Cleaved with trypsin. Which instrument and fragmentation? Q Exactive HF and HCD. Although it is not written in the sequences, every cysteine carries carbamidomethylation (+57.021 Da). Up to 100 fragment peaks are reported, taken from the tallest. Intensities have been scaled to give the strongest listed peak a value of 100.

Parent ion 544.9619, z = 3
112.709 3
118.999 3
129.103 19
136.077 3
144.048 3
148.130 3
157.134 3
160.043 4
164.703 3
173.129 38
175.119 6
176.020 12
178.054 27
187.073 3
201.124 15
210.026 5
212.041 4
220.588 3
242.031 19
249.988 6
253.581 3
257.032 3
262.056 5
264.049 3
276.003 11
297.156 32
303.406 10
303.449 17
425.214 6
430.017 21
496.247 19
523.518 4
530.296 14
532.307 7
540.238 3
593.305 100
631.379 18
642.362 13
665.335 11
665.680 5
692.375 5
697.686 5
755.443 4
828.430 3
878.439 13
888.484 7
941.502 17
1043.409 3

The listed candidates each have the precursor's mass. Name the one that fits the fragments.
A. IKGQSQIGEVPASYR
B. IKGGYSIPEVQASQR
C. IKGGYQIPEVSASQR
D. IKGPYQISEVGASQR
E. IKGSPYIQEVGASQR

Answer: A (IKGQSQIGEVPASYR). Matched ions (b and y): 10 for A, 1 for B, 1 for C, 1 for D and 1 for E.

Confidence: 99%
Assignments: 593.31 [y5]; 297.16 [y5++]; 496.25 [y4]; 941.50 [b9]; 878.44 [y8]; 642.36 [b6]; 175.12 [y1]; 425.21 [y3]; 692.38 [y6]; 755.44 [b7]; 136.08 [immonium Y]; 187.07 [int. GE]